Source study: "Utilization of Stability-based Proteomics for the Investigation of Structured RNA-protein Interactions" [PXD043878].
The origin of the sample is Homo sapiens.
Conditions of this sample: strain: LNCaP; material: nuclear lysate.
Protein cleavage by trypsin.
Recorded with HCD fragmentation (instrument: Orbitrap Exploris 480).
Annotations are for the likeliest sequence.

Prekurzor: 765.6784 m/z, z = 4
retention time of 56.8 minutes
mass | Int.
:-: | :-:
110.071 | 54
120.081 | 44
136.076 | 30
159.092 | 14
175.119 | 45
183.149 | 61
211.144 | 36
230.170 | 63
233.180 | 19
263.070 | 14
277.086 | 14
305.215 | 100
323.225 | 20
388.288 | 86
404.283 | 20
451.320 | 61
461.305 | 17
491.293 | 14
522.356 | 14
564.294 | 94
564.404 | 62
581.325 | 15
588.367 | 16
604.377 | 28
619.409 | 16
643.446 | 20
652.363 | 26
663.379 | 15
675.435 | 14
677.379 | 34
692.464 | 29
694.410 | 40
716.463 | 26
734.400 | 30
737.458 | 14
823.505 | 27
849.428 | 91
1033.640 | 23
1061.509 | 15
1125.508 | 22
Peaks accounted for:
* 564.404 = y2 +K(tmtpro)I
* 692.464 = y3 +Q
* 823.505 = y4 +M
* 1033.640 = y6 +PL
* 564.294 = b3 +(tmtpro)-SGD
* 677.379 = b4 +L
* 734.400 = b5 +G
* 849.428 = b6 +D
* 1125.508 = b8 +M(ox)E
* 675.435 = y3-NH3
* 1061.509 = b8-CH4SO
* 643.446 = int. PLK(tmtpro)
* 305.215 = intact tag
Rank 1: (tmtpro)-SGDLGDM(ox)EPLK(tmtpro)GTTPLMQK(tmtpro)I (probable, 90%)
Elemental formula: C115[13C]21H230N26[15N]6O41S2 | Calculated mass: 3058.6864 Da | Share of listed intensity explained: 41% | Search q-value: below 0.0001 | Protein: Isoform 1AC of Catenin delta-1 (CTNND1, O60716-3) | Location: 920-939 | Observed mass: 3058.684 Da